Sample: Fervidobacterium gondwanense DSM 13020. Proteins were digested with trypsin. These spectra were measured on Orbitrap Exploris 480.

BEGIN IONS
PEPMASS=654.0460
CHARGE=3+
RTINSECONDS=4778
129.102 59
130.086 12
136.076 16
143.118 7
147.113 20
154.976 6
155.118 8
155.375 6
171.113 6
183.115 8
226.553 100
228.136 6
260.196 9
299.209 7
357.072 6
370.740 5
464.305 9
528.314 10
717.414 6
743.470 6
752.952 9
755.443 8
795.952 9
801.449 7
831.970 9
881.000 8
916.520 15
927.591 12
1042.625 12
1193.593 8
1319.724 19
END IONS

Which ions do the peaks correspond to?
y1 +K at 147.113; y2 +L at 260.196; y6 at 743.470; y8 +AL at 927.591; y8^2 at 464.305; y9 +D at 1042.625; y11 +NY at 1319.724; y14^2 +SAI at 795.952; y16^2 +VA at 881.000; y17^2 +A at 916.520; b3 +KAV at 299.209; b6 +ASA at 528.314; b8 +IN at 755.443; b15^2 at 801.449; y1-18 at 129.102; y1-17 at 130.086; b2-17 at 183.115; internal-AV-28 at 143.118; internal-AV at 171.113; internal-IN at 228.136; imm. Y at 136.076

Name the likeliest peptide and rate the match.
KAVASAINYDALIRDVLK
Conf.: confident, 99%

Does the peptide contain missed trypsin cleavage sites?
After K1 and R14; 2 in total.